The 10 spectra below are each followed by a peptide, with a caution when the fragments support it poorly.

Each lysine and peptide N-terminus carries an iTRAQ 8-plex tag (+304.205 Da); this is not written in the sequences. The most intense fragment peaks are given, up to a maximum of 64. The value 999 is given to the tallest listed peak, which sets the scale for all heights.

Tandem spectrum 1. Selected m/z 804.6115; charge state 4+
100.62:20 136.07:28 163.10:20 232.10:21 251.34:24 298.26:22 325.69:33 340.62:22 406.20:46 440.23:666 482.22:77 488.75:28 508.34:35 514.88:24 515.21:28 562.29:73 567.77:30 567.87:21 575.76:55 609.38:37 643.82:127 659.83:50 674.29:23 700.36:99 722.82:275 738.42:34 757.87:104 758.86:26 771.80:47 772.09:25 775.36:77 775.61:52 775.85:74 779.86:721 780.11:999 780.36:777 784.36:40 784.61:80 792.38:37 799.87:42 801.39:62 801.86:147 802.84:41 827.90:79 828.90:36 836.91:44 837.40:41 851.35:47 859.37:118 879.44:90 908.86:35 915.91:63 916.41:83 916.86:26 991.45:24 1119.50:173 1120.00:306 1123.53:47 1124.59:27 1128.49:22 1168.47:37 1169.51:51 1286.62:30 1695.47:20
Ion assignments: 136.07 -> imm(Y); 406.20 -> y4; 440.23 -> b5(2+); 488.75 -> b6(2+); 514.88 -> y14(3+); 562.29 -> b7(2+); 575.76 -> y11(2+); 643.82 -> b8(2+); 674.29 -> y13-98(2+); 700.36 -> b9(2+); 722.82 -> y14-98(2+); 757.87 -> b10(2+); 771.80 -> y14(2+); 779.86 -> p-98(4+); 780.11 -> p-98(4+) isotope; 780.36 -> p-98(4+) 2nd isotope; 792.38 -> b11-18(2+); 801.39 -> b11(2+); 801.86 -> y16-98(2+); 827.90 -> b12-18(2+); 836.91 -> b12(2+); 859.37 -> y17-98(2+); 879.44 -> b5; 915.91 -> y18-98(2+); 916.41 -> y18-98(2+) isotope; 1119.50 -> y21-98(2+); 1120.00 -> y21-98(2+) isotope; 1286.62 -> b8
Assignment: SRESDPFYLDSAPQS(+79.97)GTEGERDSSGR at M+1, probable, 85%

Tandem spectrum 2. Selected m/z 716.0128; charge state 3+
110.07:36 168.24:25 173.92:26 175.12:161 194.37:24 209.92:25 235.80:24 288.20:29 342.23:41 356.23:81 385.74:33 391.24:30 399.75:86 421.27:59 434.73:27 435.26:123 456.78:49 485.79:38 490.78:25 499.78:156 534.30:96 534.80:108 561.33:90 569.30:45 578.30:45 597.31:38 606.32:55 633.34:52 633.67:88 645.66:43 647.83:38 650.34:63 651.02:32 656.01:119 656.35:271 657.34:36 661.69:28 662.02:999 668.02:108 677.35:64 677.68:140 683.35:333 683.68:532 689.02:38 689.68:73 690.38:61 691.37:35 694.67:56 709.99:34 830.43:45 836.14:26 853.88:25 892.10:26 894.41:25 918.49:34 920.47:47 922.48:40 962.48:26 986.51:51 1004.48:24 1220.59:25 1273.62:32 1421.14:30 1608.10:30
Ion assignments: 110.07 -> imm(H); 175.12 -> y1; 288.20 -> y2; 356.23 -> b3(2+); 391.24 -> b4-17(2+); 399.75 -> b4(2+); 435.26 -> b5(2+); 490.78 -> b6-18(2+); 499.78 -> b6(2+); 534.30 -> b7-98(2+); 534.80 -> b7-98(2+) isotope; 561.33 -> y5; 606.32 -> b9-98(2+); 683.35 -> p-98(3+); 683.68 -> p-98(3+) isotope; 690.38 -> y6; 694.67 -> p-64(3+); 830.43 -> y8-64
Assignment: RLHSAQ(+0.98)S(+79.97)SGM(+15.99)ESSVLR, likely, 75%

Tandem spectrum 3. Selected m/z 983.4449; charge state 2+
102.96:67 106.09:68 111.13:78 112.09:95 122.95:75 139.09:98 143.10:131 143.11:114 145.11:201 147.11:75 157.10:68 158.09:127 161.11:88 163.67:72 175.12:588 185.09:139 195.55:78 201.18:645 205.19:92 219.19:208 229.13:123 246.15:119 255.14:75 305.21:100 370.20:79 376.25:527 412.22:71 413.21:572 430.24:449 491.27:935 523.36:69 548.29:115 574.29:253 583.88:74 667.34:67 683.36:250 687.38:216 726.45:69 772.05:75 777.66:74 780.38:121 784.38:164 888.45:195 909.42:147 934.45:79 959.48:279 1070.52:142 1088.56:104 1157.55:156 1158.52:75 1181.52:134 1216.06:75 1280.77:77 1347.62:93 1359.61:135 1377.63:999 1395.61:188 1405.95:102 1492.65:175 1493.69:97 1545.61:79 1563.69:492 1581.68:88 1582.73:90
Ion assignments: 112.09 -> imm(R-17); 157.10 -> int. SP-28; 158.09 -> y1-17; 175.12 -> y1; 185.09 -> int. SP; 229.13 -> y2-17; 246.15 -> y2; 305.21 -> cleaved tag; 376.25 -> b1; 413.21 -> y4-17; 430.24 -> y4; 491.27 -> b2; 548.29 -> b3; 574.29 -> y6; 687.38 -> y7; 780.38 -> b5-98; 784.38 -> y8-17; 888.45 -> y9; 959.48 -> y10; 1070.52 -> y11-17
Assignment: ADGYS(+79.97)QASNLGSPSAR at M+1, probable, 95%

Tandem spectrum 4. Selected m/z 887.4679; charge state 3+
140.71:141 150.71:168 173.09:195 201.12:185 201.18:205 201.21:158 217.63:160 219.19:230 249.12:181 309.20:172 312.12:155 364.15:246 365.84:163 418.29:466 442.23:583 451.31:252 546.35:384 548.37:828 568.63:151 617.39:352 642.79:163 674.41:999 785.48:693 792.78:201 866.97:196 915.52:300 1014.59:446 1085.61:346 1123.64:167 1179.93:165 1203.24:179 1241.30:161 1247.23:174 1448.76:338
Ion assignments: 173.09 -> int. AT; 249.12 -> int. TF; 309.20 -> y3-98(2+); 364.15 -> int. TFN(+0.98); 418.29 -> b1; 442.23 -> y5(2+); 451.31 -> y1; 546.35 -> b2; 548.37 -> y2; 617.39 -> y3-98; 674.41 -> b3; 785.48 -> y5-98; 915.52 -> b6; 1014.59 -> b7; 1085.61 -> b8; 1448.76 -> b11
Assignment: IQQPSGVATFN(+0.98)LGSAPAS(+79.97)PK at M+1, likely, 80% or IQQPSGVATFNLGSAPAS(+79.97)PK at M+2, unlikely, 5%
A deamidated peptide is hard to tell from a heavier isotope of the unmodified one.

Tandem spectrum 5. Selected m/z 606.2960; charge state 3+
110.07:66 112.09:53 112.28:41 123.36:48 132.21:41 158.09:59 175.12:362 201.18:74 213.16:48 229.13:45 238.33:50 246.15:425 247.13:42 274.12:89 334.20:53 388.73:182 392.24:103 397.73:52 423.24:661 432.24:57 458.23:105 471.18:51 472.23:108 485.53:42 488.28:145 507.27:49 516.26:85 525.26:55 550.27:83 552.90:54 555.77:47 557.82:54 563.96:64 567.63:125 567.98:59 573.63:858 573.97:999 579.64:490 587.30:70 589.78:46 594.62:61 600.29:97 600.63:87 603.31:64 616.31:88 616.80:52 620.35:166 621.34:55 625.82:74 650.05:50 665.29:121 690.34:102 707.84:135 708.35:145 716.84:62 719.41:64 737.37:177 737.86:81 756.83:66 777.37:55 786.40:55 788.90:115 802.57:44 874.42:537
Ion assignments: 112.09 -> imm(R-17); 158.09 -> y1-17; 175.12 -> y1; 229.13 -> y2-17; 246.15 -> y2; 388.73 -> b4(2+); 392.24 -> b1; 423.24 -> b5-98(2+); 472.23 -> b5(2+); 488.28 -> y4; 550.27 -> y10-98(2+); 573.63 -> p-98(3+); 573.97 -> p-98(3+) isotope; 600.29 -> p-18(3+); 603.31 -> y5; 616.31 -> b9-98(2+); 620.35 -> b3; 690.34 -> y6; 737.37 -> b11-98(2+); 777.37 -> y7; 874.42 -> y8
Assignment: SLN(+0.98)RS(+79.97)PSSDLEAR, probable, 90%

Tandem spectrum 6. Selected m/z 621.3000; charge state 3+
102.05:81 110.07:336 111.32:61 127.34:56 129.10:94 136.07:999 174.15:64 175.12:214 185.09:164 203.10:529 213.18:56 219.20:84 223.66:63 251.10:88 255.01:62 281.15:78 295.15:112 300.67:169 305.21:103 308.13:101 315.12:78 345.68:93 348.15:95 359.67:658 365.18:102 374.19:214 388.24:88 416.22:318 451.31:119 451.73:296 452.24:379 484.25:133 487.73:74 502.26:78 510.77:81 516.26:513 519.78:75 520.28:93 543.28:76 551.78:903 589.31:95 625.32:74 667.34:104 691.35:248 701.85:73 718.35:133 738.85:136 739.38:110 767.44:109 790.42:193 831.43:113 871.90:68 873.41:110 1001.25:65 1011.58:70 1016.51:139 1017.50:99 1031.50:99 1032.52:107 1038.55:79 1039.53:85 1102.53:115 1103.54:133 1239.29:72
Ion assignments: 102.05 -> imm(E); 110.07 -> imm(H); 136.07 -> imm(Y); 185.09 -> y2-18; 203.10 -> y2; 251.10 -> int. YS; 295.15 -> b2(2+); 305.21 -> cleaved tag; 348.15 -> y3-18; 359.67 -> b3(2+); 416.22 -> b4(2+); 451.73 -> b5(2+); 452.24 -> b1; 516.26 -> b6(2+); 551.78 -> b7(2+); 589.31 -> b2; 625.32 -> b8(2+); 718.35 -> b3; 738.85 -> b11-18(2+); 831.43 -> b4; 1031.50 -> b6; 1038.55 -> b7-64; 1102.53 -> b7
Assignment: M(+15.99)HEIAEAFTSGYSP at M+2, confident, 99%

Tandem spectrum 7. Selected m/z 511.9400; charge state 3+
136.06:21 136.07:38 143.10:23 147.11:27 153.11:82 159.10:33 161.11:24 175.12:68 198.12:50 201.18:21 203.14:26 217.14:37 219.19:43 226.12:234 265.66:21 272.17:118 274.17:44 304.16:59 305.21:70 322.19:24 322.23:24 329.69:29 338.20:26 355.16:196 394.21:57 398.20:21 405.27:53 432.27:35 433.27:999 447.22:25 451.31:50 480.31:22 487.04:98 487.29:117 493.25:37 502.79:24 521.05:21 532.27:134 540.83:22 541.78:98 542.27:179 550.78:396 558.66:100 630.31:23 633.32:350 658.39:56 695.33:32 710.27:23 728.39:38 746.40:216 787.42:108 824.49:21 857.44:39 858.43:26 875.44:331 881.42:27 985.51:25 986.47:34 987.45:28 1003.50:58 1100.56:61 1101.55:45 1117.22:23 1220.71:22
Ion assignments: 175.12 -> y1; 198.12 -> int. PQ-28; 226.12 -> int. PQ; 304.16 -> y2; 355.16 -> int. PQE; 405.27 -> a1; 433.27 -> b1; 493.25 -> y8-18(2+); 532.27 -> y4; 541.78 -> y9-18(2+); 542.27 -> y9-17(2+); 550.78 -> y9(2+); 633.32 -> y5; 658.39 -> b3; 728.39 -> y6-18; 746.40 -> y6; 787.42 -> b4; 857.44 -> y7-18; 858.43 -> y7-17; 875.44 -> y7; 986.47 -> y8-17; 1003.50 -> y8; 1100.56 -> y9
Assignment: QPQELTVEER at M+1, confident, 99%

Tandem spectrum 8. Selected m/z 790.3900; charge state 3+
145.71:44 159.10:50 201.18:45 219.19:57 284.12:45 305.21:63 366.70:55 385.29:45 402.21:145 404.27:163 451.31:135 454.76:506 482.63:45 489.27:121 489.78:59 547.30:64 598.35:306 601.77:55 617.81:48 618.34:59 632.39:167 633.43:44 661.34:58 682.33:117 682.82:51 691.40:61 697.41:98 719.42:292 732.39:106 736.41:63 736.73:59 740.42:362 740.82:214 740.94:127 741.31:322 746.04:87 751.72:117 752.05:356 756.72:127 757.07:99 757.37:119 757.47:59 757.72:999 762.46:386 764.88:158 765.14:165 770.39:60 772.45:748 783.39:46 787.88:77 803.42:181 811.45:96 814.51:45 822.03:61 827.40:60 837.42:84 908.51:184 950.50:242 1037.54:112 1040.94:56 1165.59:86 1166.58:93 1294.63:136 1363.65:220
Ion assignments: 451.31 -> y1; 454.76 -> y5(2+); 489.27 -> y6-98(2+); 547.30 -> b2; 598.35 -> y2; 617.81 -> y8-98(2+); 618.34 -> b3; 661.34 -> y9-98(2+); 697.41 -> y3; 732.39 -> b4; 757.72 -> p-98(3+); 770.39 -> y11-98(2+); 803.42 -> b5; 811.45 -> y4; 827.40 -> y12-98(2+); 908.51 -> y5; 950.50 -> b6; 1037.54 -> b7; 1165.59 -> b8; 1294.63 -> b9; 1363.65 -> b10-98
Assignment: NQANAFSQQ(+0.98)S(+79.97)PNVM(+15.99)K, possible, 55% or NQANAFSQ(+0.98)QS(+79.97)PNVM(+15.99)K, unlikely, 25% or NQANAFSQQS(+79.97)PNVM(+15.99)K at M+1, unlikely, 10%
A deamidated peptide is hard to tell from a heavier isotope of the unmodified one.

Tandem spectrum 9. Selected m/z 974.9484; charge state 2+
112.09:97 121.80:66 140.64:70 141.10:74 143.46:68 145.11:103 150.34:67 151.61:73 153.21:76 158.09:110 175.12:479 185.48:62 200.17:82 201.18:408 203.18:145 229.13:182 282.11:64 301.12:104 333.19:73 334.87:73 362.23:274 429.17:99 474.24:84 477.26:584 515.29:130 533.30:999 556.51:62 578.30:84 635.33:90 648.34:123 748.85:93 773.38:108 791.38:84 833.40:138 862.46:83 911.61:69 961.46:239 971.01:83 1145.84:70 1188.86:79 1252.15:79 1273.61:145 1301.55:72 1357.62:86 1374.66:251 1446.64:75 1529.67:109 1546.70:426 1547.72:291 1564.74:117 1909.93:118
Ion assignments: 112.09 -> imm(R-17); 158.09 -> y1-17; 175.12 -> y1; 229.13 -> y2-17; 333.19 -> y3; 362.23 -> b1; 477.26 -> b2; 515.29 -> y5-18; 533.30 -> y5; 648.34 -> y6; 791.38 -> b6-98; 833.40 -> y8; 961.46 -> y10; 1273.61 -> y14-18; 1301.55 -> b11; 1374.66 -> y15-98; 1529.67 -> b13
Assignment: GN(+0.98)T(+79.97)GSSVGAANDLSSAR, probable, 90%

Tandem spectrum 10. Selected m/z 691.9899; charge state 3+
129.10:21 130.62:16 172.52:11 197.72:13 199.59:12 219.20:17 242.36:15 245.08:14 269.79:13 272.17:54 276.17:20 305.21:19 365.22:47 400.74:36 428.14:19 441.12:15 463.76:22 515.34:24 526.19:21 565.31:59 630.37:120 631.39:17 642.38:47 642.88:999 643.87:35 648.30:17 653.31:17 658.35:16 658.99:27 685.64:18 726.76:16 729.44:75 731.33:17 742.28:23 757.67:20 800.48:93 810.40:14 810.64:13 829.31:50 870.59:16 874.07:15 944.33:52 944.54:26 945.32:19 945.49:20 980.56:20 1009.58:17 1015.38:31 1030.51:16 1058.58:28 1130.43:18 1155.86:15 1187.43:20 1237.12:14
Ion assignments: 272.17 -> y2; 305.21 -> cleaved tag; 515.34 -> b2; 526.19 -> y4; 630.37 -> b3; 658.99 -> p-98(3+); 685.64 -> p-18(3+); 729.44 -> b4; 731.33 -> y7-98; 742.28 -> y6; 800.48 -> b5; 829.31 -> y7; 944.33 -> y8; 944.54 -> b7; 1015.38 -> y9; 1058.58 -> b8
Assignment: PLDVASGNADSSQ(+0.98)S(+79.97)SPR at M+1, probable, 90%

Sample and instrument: This one is from Phaeodactylum tricornutum. Digestion was done with trypsin. Data were collected on LTQ Orbitrap Velos.